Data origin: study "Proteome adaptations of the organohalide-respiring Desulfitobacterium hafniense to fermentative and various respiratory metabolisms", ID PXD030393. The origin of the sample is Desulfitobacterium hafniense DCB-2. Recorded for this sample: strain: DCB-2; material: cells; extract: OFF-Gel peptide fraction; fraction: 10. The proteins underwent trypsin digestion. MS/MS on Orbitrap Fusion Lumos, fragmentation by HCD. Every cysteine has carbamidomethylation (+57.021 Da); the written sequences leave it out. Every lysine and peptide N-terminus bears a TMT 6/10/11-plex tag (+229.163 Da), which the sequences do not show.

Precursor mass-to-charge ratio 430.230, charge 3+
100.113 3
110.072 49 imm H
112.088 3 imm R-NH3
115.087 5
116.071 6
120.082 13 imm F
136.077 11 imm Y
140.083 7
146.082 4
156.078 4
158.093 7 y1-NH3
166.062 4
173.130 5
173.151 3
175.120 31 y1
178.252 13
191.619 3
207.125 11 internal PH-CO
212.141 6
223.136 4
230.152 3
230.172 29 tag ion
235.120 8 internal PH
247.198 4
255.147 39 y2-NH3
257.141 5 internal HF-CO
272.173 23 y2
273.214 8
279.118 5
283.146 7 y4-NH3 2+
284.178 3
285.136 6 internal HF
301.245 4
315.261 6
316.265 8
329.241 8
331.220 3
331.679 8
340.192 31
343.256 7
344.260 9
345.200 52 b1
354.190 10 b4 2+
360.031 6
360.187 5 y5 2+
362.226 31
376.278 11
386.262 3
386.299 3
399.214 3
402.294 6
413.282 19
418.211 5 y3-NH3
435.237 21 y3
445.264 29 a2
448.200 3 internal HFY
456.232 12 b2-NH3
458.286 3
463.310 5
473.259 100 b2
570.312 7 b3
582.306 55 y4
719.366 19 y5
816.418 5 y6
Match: DQPHFYPR
Certainty: confident, 99%
Formula: C57[13C]4H86N15[15N]O15 | Bond coverage: 7 of 7 | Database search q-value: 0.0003 | From protein: 5-methylthioadenosine/S-adenosylhomocysteine deaminase (mtaD, B8FRL9) | Location: 369-376 | Precursor neutral mass: 1287.668 Da | Peptide ends: one end was not made by the enzyme | Order taken from the database: none